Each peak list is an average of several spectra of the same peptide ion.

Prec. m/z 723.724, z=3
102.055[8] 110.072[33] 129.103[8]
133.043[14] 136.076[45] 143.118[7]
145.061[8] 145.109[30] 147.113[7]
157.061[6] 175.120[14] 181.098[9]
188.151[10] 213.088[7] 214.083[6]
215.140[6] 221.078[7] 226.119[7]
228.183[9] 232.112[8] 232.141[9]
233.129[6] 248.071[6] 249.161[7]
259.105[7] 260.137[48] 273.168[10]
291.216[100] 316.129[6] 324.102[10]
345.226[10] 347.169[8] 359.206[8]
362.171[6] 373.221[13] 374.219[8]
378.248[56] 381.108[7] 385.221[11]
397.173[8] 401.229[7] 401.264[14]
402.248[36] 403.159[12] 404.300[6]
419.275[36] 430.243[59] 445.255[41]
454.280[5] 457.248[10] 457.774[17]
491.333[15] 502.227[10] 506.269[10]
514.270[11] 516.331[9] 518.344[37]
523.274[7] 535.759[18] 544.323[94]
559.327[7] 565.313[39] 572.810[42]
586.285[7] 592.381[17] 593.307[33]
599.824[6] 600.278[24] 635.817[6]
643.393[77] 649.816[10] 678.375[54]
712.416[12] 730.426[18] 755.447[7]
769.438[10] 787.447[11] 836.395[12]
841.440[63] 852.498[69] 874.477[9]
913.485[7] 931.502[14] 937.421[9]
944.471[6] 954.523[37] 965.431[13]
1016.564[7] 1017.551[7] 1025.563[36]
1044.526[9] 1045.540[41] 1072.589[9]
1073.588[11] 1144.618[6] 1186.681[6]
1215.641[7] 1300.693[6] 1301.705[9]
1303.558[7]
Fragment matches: 291.216 -> y1; 419.275 -> y2; 518.344 -> y3; 678.375 -> y4; 841.440 -> y5; 954.523 -> y6; 1025.563 -> y7; 273.168 -> b1; 374.219 -> b2; 445.255 -> b3; 544.323 -> b4; 643.393 -> b5; 730.426 -> b6; 787.447 -> b7; 874.477 -> b8; 931.502 -> b9; 1045.540 -> b10; 1144.618 -> b11; 1215.641 -> b12; 401.264 -> y2-H2O; 402.248 -> y2-NH3; 712.416 -> b6-H2O; 769.438 -> b7-H2O; 913.485 -> b9-H2O; 516.331 -> a4; 1017.551 -> a10; 145.061 -> int. SG; 259.105 -> int. SGN; 316.129 -> int. GSGN; 324.102 -> int. YC(cam); 133.043 -> immonium C(cam); 136.076 -> immonium Y; 145.109 -> cleaved tag
Proposed sequence: (itraq4)-QTAVVSGSGNVALYC(cam)VQK(itraq4)
Probability correct: 99%
Modifications: an iTRAQ 4-plex tag on the N-terminus, carbamidomethylation on C15 and an iTRAQ 4-plex tag on K18 | Chemical formula: C88[13C]6H157N25[15N]2O29S | Monoisotopic mass: 2168.1503 Da | Residues the ladder does not order: none

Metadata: Biological source: Plasmodium falciparum. Fragmentation used: HCD.